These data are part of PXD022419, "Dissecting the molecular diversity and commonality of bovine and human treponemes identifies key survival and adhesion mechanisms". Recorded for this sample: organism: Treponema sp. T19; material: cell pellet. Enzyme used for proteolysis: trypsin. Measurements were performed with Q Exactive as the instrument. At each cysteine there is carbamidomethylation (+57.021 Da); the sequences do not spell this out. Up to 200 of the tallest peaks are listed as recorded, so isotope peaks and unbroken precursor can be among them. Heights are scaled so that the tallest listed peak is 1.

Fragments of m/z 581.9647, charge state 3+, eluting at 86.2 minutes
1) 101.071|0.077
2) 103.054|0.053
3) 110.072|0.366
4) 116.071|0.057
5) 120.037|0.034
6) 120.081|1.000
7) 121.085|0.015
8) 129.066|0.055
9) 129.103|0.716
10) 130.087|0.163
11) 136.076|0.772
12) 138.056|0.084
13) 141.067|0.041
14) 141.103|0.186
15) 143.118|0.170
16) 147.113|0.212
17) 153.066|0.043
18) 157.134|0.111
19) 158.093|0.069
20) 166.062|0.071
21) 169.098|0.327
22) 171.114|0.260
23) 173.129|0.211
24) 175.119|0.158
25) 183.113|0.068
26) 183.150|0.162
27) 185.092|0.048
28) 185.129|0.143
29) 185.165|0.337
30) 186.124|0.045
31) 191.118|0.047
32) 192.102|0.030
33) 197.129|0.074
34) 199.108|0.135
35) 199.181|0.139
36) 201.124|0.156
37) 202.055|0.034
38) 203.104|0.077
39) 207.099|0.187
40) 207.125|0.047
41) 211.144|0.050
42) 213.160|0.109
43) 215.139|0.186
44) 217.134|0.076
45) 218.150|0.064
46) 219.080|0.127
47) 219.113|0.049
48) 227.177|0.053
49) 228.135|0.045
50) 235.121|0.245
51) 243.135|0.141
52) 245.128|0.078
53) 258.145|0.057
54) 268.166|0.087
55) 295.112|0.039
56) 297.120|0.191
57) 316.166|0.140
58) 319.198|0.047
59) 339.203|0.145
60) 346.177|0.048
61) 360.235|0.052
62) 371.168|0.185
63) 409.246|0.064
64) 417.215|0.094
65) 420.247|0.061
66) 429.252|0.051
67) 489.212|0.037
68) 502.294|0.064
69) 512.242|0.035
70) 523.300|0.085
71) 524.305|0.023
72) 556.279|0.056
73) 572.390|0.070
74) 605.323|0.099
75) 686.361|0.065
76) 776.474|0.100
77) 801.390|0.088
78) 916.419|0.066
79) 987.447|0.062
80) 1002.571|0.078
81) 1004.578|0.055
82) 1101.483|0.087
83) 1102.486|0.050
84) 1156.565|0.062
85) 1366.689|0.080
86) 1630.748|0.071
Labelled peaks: 120.081 imm(F), 121.085 imm(F) isotope, 129.103 y1-H2O, 130.087 y1-NH3, 136.076 imm(Y), 147.113 y1, 171.114 a2, 199.108 b2, 316.166 int. PFA, 346.177 b3, 360.235 y3, 417.215 b4, 429.252 int. PFAI, 523.300 y4, 524.305 y4 isotope, 686.361 y5, 801.390 y6, 916.419 y7, 987.447 y8
Putative peptide: TPFAIINADDYYGRK
Certainty: 0.99
Modified residues: none; Calculated monoisotopic mass: 1742.8628 Da; Explained intensity: 37%; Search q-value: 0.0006; Measured neutral mass: 1742.872 Da; Order not shown by the fragments: T1-P2, I5-N7, G13-R14